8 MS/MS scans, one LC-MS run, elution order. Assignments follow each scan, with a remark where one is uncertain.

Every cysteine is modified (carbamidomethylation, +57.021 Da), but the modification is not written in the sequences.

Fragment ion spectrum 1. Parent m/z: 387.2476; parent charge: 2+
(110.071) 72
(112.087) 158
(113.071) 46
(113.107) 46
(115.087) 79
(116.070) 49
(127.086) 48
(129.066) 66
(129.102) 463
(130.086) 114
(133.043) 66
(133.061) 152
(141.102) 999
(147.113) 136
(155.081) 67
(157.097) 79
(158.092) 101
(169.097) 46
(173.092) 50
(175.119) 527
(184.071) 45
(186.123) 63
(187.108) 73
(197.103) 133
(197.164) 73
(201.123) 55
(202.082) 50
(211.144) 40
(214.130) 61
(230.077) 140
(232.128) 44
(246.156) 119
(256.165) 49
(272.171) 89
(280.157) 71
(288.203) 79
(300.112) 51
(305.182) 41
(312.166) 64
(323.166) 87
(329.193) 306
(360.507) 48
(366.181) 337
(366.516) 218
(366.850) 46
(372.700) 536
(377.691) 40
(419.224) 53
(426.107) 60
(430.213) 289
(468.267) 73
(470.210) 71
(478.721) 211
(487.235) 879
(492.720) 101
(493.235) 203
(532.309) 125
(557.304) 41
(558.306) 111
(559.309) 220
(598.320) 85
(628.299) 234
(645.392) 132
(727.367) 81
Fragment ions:
147.113  y1 +K
305.182  y3 +SA
419.224  y4 +N
532.309  y5 +I
645.392  y6 +I
129.102  y1-H2O
130.086  y1-NH3
201.123  y2-NH3
Interpretation: KIINSAK 0.90
Calculated mass: 772.4807 Da
Precursor mass error: -0.1 ppm
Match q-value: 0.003
Measured neutral mass: 772.481 Da
Stretches of unproven order: S5-A6

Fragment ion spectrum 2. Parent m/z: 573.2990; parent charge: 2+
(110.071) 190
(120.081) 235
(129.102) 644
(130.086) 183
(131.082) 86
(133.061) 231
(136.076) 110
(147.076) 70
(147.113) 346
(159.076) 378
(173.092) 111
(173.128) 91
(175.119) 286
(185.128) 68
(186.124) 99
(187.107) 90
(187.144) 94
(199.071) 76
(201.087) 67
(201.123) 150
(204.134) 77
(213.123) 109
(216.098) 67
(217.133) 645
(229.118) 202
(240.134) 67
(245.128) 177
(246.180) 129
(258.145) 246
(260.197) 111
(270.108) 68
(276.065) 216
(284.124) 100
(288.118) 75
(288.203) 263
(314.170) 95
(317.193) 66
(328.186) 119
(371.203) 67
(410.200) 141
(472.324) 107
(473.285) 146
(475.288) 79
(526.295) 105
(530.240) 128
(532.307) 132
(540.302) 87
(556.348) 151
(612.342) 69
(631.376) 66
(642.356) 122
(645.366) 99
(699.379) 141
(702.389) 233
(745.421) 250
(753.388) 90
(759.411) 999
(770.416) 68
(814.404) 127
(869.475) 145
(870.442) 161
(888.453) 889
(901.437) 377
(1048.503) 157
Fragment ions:
175.119  y1 +R
317.193  y3 +AA
473.285  y5 +GV
645.366  y7 +AT
702.389  y8 +G
759.411  y9 +G
888.453  y10 +E
159.076  b2 +TG
258.145  b3 +V
371.203  y9-H2O^2+
870.442  y10-H2O
240.134  b3-H2O
131.082  a2
Interpretation: TGVEGGATGVAAR 0.99
Calculated mass: 1144.5836 Da
Precursor mass error: -0.2 ppm
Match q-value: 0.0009
Species: Bos taurus
Measured neutral mass: 1144.583 Da
Stretches of unproven order: T1-G2, A7-T8, G9-V10

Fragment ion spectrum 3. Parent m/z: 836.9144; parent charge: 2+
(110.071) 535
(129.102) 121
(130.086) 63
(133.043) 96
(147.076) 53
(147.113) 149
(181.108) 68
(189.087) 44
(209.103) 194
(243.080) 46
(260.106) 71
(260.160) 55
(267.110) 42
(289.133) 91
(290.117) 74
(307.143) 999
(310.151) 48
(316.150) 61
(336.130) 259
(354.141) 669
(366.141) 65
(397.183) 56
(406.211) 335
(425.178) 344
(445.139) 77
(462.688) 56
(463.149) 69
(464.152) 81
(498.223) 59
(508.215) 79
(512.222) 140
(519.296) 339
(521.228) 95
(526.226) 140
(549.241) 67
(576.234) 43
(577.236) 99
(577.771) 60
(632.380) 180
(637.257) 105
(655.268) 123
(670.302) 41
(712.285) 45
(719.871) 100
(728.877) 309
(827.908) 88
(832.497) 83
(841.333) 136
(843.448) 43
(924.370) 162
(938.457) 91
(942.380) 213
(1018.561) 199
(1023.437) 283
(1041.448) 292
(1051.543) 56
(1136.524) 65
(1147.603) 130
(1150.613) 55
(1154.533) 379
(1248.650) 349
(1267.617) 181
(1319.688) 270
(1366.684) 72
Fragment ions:
147.113  y1 +K
307.143  y2 +C
406.211  y3 +V
519.296  y4 +L
632.380  y5 +I
832.497  y7 +TV
1018.561  y9 +GE
1147.603  y10 +E
1248.650  y11 +T
1319.688  y12 +A
728.877  y13^2+ +H
354.141  b3 +SEH
425.178  b4 +A
526.226  b5 +T
655.268  b6 +E
712.285  b7 +G
841.333  b8 +E
942.380  b9 +T
1041.448  b10 +V
521.228  b10^2+
1154.533  b11 +I
577.771  b11^2+
1267.617  b12 +L
1366.684  b13 +V
129.102  y1-H2O
130.086  y1-NH3
289.133  y2-H2O
290.117  y2-NH3
719.871  y13-H2O^2+
336.130  b3-H2O
508.215  b5-H2O
637.257  b6-H2O
924.370  b9-H2O
462.688  b9-H2O^2+
1023.437  b10-H2O
512.222  b10-H2O^2+
1136.524  b11-H2O
189.087  a2
397.183  a4
827.908  prec-H2O^2+
181.108  internal-HA-CO
209.103  internal-HA
260.106  internal-VC
267.110  internal-EH
310.151  internal-HAT
110.071  imm H
133.043  imm C(cam)
Interpretation: SEHATEGETVILVCK 0.99
Calculated mass: 1671.8138 Da
Precursor mass error: +0.3 ppm
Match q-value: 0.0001
Species: Bos taurus
Measured neutral mass: 1671.814 Da
Stretches of unproven order: S1-E2

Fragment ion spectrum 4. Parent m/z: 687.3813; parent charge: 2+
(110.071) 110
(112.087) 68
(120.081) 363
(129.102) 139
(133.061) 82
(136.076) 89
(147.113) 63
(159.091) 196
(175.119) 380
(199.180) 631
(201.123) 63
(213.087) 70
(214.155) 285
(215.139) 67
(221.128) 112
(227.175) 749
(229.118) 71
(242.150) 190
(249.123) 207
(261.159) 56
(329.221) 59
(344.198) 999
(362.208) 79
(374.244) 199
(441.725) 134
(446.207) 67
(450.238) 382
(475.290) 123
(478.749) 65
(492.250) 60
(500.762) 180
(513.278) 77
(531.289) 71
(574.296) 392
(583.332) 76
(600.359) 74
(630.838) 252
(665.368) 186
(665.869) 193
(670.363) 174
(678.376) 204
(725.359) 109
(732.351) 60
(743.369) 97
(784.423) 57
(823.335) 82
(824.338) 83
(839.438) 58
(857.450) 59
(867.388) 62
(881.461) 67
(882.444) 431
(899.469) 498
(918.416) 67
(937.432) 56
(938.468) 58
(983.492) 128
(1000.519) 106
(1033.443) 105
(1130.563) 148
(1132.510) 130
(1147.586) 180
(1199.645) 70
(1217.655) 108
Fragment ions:
175.119  y1 +R
600.359  y5
344.198  y6^2+ +S
899.469  y8 +PD
450.238  y8^2+
1000.519  y9 +T
500.762  y9^2+
1147.586  y10 +F
574.296  y10^2+
630.838  y11^2+ +L
227.175  b2 +IL
374.244  b3 +F
475.290  b4 +T
1199.645  b11
583.332  y5-NH3
670.363  y6-NH3
881.461  y8-H2O
882.444  y8-NH3
441.725  y8-NH3^2+
983.492  y9-NH3
492.250  y9-NH3^2+
1130.563  y10-NH3
199.180  a2
678.376  prec-H2O^2+
213.087  internal-PD
221.128  internal-FT-CO
249.123  internal-FT
261.159  internal-LF
362.208  internal-LFT
112.087  imm R-NH3
120.081  imm F
Interpretation: ILFTPDSPATRR 0.99
Calculated mass: 1372.7463 Da
Precursor mass error: +1.3 ppm
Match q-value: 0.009
Species: Bos taurus
Measured neutral mass: 1372.748 Da
Stretches of unproven order: P5-D6, P8-R11

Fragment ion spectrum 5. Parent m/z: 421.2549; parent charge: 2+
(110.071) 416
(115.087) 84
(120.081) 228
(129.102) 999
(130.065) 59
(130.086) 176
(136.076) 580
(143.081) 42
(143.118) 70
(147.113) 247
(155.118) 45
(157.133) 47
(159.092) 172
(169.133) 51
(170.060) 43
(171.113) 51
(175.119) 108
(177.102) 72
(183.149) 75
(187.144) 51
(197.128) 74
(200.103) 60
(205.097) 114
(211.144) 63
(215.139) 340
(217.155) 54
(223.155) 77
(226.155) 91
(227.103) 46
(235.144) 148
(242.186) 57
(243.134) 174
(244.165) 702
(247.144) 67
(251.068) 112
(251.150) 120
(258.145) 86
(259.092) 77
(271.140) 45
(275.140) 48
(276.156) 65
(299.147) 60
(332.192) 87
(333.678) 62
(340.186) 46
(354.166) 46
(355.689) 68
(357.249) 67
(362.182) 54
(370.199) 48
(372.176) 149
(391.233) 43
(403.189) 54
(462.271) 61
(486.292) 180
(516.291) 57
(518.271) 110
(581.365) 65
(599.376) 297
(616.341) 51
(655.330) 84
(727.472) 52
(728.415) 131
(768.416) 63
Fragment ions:
147.113  y1 +K
276.156  y2 +E
486.292  y4 +PL
599.376  y5 +I
728.415  y6 +E
243.134  b2 +IE
129.102  y1-H2O
130.086  y1-NH3
258.145  y2-H2O
581.365  y5-H2O
215.139  a2
340.186  internal-EIP
Interpretation: IEIPLEK 0.50; alternatively LELPLEK 0.50
The sequence fits with Ile and with Leu.
Measured neutral mass: 840.495 Da
Probably co-isolated: KYVAAQLHLHWGQK/4 at m/z 420.48, with y3 332.192, b3 391.233, b4 462.271, y4 518.271, y5 655.330, y6 768.416

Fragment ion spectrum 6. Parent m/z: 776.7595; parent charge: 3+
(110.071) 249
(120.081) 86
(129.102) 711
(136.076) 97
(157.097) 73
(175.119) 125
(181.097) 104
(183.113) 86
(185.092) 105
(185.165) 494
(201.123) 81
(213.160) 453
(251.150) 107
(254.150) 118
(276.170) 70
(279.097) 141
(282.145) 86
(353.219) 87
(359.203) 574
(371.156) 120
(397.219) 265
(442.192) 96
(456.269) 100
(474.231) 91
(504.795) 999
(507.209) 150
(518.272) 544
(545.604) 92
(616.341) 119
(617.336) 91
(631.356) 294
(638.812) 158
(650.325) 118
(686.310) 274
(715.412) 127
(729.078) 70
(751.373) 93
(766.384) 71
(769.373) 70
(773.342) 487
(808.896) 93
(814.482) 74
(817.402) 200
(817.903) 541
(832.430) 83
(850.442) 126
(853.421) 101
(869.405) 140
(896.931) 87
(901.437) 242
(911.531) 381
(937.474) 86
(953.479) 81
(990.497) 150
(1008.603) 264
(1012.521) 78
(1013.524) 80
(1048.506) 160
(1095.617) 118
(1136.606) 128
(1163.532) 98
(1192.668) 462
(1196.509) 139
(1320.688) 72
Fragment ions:
175.119  y1 +R
616.341  y6
715.412  y7 +V
814.482  y8 +V
911.531  y9 +P
456.269  y9^2+
504.795  y10^2+ +P
1095.617  y11 +S
1192.668  y12 +P
650.325  b7
751.373  b8 +T
850.442  b9 +V
937.474  b10 +S
1136.606  b12 +AK
617.336  b13^2+ +P
1320.688  b14 +S
832.430  b9-H2O
990.497  b11-H2O
282.145  internal-PSP
110.071  imm H
Interpretation: SGPGTHLTVSAKPSPPVVSGPTVR 0.99
Calculated mass: 2327.2597 Da
Precursor mass error: -1.3 ppm
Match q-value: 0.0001
Species: Bos taurus
Measured neutral mass: 2327.257 Da
Stretches of unproven order: S1-L7, A11-K12, S19-V23

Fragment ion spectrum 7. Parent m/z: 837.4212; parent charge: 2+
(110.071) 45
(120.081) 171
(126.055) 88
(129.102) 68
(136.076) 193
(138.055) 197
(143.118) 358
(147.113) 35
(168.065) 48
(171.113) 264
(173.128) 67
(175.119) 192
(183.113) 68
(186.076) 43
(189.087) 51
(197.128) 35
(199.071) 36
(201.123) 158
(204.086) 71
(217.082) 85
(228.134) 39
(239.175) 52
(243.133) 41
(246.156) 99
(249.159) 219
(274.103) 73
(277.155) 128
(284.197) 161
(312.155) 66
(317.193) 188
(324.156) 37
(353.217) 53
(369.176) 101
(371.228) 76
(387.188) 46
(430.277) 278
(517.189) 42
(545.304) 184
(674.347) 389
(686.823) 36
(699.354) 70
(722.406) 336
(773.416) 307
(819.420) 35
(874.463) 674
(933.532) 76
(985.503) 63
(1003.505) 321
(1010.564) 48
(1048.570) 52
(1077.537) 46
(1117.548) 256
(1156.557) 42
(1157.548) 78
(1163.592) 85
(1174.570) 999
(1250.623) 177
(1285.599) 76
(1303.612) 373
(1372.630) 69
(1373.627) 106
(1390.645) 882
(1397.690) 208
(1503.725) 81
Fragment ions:
147.113  y1 +K
933.532  y8
1048.570  y9 +D
1163.592  y10 +D
1250.623  y11 +S
1397.690  y12 +F
699.354  y12^2+
277.155  b2 +YL
129.102  y1-H2O
249.159  a2
120.081  imm F
136.076  imm Y
Interpretation: YLFSDDSSELTIRK 0.90
Calculated mass: 1672.8308 Da
Precursor mass error: -1.8 ppm
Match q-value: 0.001
Species: Bos taurus
Measured neutral mass: 1672.828 Da
Stretches of unproven order: Y1-L2, S7-R13

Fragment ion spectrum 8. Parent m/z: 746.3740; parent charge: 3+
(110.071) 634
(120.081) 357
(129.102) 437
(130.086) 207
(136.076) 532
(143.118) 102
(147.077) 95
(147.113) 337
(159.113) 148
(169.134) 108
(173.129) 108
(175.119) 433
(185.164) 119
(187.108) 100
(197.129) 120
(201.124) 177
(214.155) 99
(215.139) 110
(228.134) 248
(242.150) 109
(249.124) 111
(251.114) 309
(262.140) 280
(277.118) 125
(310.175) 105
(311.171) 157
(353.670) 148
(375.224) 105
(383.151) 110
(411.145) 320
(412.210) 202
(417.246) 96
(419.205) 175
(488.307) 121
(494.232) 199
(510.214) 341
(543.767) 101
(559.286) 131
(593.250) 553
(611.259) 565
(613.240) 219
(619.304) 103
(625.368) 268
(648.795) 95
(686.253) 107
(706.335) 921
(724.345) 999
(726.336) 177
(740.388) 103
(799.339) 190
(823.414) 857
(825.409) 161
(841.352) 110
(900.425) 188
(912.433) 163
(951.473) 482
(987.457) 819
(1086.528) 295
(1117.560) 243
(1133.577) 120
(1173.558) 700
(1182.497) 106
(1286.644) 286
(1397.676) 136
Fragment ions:
147.113  y1 +K
262.140  y2 +D
375.224  y3 +I
488.307  y4 +L
625.368  y5 +H
740.388  y6 +D
900.425  y7 +C
987.457  y8 +S
494.232  y8^2+
1086.528  y9 +V
543.767  y9^2+
1173.558  y10 +S
1286.644  y11 +L
251.114  b2 +(+42.01)-AH
411.145  b3 +C
510.214  b4 +V
611.259  b5 +T
724.345  b6 +L
823.414  b7 +V
412.210  b7^2+
951.473  b8 +Q
129.102  y1-H2O
130.086  y1-NH3
1397.676  y12-NH3
593.250  b5-H2O
706.335  b6-H2O
353.670  b6-H2O^2+
1133.577  b10-H2O
383.151  a3
159.113  internal-SV-CO
173.129  internal-VT-CO
187.108  internal-SV
197.129  internal-TL-H2O
201.124  internal-VT
214.155  internal-QL-CO
215.139  internal-TL
228.134  internal-VQ
242.150  internal-QL
110.071  imm H
Interpretation: (+42.01)-AHCVTLVQLSVSCDHLIDK 0.99
Calculated mass: 2236.0980 Da
Precursor mass error: +1.0 ppm
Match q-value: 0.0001
Species: Bos taurus
Measured neutral mass: 2236.100 Da
Stretches of unproven order: A1-H2

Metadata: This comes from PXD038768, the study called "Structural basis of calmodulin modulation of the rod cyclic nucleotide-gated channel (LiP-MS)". Species of origin: Bos taurus. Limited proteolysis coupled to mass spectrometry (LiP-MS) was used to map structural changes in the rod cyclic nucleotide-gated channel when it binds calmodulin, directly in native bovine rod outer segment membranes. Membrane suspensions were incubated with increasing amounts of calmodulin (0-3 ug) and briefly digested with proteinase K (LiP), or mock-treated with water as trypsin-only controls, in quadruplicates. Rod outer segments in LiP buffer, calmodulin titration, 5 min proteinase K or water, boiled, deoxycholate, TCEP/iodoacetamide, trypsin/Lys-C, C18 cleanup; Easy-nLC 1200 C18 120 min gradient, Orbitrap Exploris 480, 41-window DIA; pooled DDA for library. Recorded for this sample: material: rod outer segment membranes. For digestion, trypsin was used. Acquisition details: instrument Orbitrap Exploris 480, fragmentation HCD.